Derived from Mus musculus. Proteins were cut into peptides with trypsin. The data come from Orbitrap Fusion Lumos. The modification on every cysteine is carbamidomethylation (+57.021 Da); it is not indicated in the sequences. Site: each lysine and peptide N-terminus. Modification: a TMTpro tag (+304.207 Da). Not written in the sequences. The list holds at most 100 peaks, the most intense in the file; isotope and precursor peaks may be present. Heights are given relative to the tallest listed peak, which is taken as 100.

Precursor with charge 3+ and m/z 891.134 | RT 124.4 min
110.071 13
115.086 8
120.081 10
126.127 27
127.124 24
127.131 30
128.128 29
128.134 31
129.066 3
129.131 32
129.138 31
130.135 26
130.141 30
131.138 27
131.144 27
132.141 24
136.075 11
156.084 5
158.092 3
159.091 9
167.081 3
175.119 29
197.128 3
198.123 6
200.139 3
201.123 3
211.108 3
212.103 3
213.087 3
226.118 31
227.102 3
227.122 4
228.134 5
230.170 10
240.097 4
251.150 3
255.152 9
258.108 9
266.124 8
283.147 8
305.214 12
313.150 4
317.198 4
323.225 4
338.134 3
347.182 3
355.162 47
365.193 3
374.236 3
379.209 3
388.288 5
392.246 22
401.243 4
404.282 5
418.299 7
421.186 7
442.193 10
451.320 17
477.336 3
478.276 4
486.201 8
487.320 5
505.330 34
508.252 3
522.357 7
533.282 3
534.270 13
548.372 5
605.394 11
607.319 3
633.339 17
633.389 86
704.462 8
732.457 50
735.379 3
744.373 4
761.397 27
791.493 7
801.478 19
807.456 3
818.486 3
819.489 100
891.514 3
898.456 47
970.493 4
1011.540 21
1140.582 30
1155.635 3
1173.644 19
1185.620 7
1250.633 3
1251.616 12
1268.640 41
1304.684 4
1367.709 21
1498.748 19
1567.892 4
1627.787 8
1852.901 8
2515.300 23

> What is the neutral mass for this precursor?
The neutral mass is 2670.380 Da, from (m/z − 1.00728) × 3.

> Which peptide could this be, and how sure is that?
{"SLQVSPQEMVQEIHQVLMDR": "firm, 99%"}

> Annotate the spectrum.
[(175.119, "y1"), (421.186, "y3"), (534.270, "y4"), (633.339, "y5"), (761.397, "y6"), (898.456, "y7"), (1011.540, "y8"), (1140.582, "y9"), (1268.640, "y10"), (1367.709, "y11"), (1498.748, "y12"), (1627.787, "y13"), (1852.901, "y15"), (392.246, "b1"), (505.330, "b2"), (633.389, "b3"), (732.457, "b4"), (819.489, "b5"), (1173.644, "b8"), (1304.684, "b9"), (158.092, "y1-NH3"), (744.373, "y6-NH3"), (1250.633, "y10-H2O"), (1251.616, "y10-NH3"), (487.320, "b2-H2O"), (801.478, "b5-H2O"), (1155.635, "b8-H2O"), (477.336, "a2"), (605.394, "a3"), (704.462, "a4"), (791.493, "a5"), (198.123, "internal PQ-CO"), (200.139, "internal QV-CO"), (226.118, "internal PQ"), (228.134, "internal QV"), (240.097, "internal QE-H2O"), (251.150, "internal IH"), (258.108, "internal QE"), (266.124, "internal HQ"), (313.150, "internal SPQ"), (355.162, "internal PQE"), (365.193, "internal HQV"), (379.209, "internal IHQ"), (442.193, "internal SPQE"), (478.276, "internal IHQV"), (486.201, "internal PQEM"), (508.252, "internal QEIH"), (110.071, "imm(H)"), (305.214, "whole tag"), (126.127, "reporter"), (127.124, "reporter"), (127.131, "reporter"), (128.128, "reporter"), (128.134, "reporter"), (129.131, "reporter"), (129.138, "reporter"), (130.135, "reporter"), (130.141, "reporter"), (131.138, "reporter"), (131.144, "reporter"), (132.141, "reporter"), (227.122, "internal PQ isotope")]

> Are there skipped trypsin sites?
Zero.

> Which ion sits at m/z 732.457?
At m/z 732.457 the ion is b4, which denotes the first 4 residues (SLQV), charge 1+.

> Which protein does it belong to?
Clustered mitochondria protein homolog (Cluh, Q5SW19), residues 61 to 80.

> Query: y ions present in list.
y1, y3, y4, y5, y6, y7, y8, y9, y10, y11, y12, y13 and y15.